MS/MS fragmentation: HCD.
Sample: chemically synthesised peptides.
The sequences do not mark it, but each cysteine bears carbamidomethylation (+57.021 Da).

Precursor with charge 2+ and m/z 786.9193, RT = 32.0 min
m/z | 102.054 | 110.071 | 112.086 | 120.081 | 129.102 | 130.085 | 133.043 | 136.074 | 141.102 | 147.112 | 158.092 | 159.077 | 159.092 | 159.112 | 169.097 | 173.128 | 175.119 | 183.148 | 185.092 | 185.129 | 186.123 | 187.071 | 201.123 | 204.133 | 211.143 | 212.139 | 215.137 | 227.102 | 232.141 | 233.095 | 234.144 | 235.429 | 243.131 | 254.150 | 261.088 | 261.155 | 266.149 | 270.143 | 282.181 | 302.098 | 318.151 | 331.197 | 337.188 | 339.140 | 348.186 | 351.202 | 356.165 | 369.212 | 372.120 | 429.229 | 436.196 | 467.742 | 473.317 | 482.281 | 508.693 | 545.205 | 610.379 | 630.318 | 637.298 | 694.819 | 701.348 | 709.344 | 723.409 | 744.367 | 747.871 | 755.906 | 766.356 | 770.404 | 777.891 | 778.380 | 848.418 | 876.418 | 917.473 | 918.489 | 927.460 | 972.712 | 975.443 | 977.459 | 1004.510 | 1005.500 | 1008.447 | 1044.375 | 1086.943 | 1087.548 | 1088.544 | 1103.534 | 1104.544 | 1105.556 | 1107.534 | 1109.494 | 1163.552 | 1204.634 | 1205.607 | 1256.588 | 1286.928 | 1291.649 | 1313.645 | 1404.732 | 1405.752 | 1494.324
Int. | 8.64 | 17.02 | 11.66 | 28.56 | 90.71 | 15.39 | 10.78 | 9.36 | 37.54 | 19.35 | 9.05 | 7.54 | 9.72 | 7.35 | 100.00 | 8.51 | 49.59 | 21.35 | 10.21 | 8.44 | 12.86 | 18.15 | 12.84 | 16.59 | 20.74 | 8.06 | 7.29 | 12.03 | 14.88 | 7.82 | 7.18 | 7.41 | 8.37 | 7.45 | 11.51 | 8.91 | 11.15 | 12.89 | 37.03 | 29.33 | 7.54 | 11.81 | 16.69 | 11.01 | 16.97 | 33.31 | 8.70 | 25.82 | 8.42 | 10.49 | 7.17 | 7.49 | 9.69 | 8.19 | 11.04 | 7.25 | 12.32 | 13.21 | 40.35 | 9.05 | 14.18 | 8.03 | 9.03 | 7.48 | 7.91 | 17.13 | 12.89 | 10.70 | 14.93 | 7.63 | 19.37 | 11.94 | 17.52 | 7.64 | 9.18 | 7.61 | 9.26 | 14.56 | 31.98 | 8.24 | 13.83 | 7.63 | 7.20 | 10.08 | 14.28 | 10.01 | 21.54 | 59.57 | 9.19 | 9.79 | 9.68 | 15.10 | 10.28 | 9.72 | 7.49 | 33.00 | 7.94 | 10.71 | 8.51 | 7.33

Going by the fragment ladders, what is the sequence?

Neutral precursor mass: 1571.824 Da, from m/z 786.9193 at charge 2+.

y series, read from the C-terminus, beginning at water plus a proton (19.018):
y1 147.112: +128.094 = K
y2 204.133: +57.021 = G
y4 473.317: +269.184 = possibly L/I + R
y5 610.379: +137.062 = H
y6 770.404: +160.025 = C(+57.02)
y7 917.473: +147.069 = F
y8 1004.510: +87.037 = S
y9 1105.556: +101.046 = T
y10 1204.634: +99.078 = V
y11 1291.649: +87.015 = S
y12 1404.732: +113.083 = L/I
MH+ - last y ion: 168.10 = possibly A + P

b series (read from the N-terminus; start 1.007, a proton):
b2 169.097: +168.090 = possibly A + P
b3 282.181: +113.084 = L/I
b4 369.212: +87.031 = S

So far the sequence reads [168.090]LSVTSFCH[269.184]GK, with masses in place of the unread parts. Any L could be I.

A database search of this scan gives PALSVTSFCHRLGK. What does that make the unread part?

Gap 168.090 -> PA (168.090)
Gap 269.184 -> RL (269.185)
The whole peptide comes to 1571.824 Da, against 1571.824 measured.

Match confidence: 99%
Interpreted peaks:
| m/z | ion |
|---|---|
| 147.11 | y1 +K |
| 204.13 | y2 +G |
| 473.32 | y4 +RL |
| 610.38 | y5 +H |
| 770.40 | y6 +C |
| 917.47 | y7 +F |
| 1004.51 | y8 +S |
| 1105.56 | y9 +T |
| 1204.63 | y10 +V |
| 1291.65 | y11 +S |
| 1404.73 | y12 +L |
| 169.10 | b2 +PA |
| 282.18 | b3 +L |
| 369.21 | b4 +S |
| 129.10 | y1-H2O |
| 130.09 | y1-NH3 |
| 186.12 | y2-H2O |
| 1087.55 | y9-H2O |
| 1088.54 | y9-NH3 |
| 351.20 | b4-H2O |
| 141.10 | a2 |
| 110.07 | H immonium |
| 112.09 | R-NH3 immonium |
| 120.08 | F immonium |
| 133.04 | C(cam) immonium |